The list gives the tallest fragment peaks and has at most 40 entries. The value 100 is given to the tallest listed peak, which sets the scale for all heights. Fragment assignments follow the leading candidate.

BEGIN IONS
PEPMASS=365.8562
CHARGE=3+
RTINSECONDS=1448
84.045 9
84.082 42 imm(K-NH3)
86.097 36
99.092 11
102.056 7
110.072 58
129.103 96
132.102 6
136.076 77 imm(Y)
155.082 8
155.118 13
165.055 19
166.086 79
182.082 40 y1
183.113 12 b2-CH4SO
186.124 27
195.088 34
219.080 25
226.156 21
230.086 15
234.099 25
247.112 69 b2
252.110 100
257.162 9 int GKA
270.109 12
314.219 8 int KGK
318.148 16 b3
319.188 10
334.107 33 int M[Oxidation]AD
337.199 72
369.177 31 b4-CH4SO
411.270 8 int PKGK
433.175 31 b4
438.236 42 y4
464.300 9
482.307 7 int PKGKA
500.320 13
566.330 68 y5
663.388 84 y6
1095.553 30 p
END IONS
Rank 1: VM[Oxidation]ADPKGKAY (99%)
Modifications: oxidation on M2
Chemical formula: C48H78N12O15S
Theoretical neutral mass: 1094.5430 Da
Mass error: +3.4 ppm
Bond coverage: 6 of 9
Residues whose order the peaks leave open: V1-M2, G7-A9

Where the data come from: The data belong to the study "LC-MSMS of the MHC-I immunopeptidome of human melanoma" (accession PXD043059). The material is from Homo sapiens. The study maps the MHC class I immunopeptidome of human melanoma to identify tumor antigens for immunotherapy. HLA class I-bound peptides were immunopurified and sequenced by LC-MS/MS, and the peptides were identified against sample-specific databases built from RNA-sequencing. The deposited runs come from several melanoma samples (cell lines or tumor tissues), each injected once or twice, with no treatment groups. Sample details: extract: MHC class I immunoprecipitated peptides. Enzyme field: none; sample not digested. Data acquired on orbitrap.